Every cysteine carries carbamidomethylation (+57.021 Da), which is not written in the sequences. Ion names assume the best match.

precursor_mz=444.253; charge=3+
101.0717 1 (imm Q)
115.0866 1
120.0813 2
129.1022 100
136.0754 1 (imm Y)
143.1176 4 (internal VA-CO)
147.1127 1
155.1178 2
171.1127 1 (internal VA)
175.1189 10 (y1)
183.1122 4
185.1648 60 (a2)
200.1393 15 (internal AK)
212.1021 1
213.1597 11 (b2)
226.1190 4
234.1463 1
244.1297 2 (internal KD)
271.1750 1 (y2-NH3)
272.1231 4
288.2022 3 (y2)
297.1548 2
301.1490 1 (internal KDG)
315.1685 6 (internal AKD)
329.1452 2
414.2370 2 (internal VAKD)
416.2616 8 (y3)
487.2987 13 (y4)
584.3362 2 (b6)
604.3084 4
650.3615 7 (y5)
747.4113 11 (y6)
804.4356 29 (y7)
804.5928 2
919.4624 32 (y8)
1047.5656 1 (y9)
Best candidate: LVAKDGPYAQLR (prob. 99%)
Modified residues: none
Calculated mass: 1329.7405 Da
Precursor neutral mass: 1329.737 Da
Order taken from the database: L1-V2

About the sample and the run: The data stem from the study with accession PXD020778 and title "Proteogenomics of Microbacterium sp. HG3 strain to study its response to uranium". In terms of species, the sample is from Microbacterium sp. Proteins were digested with trypsin. MS instrument: Q Exactive HF.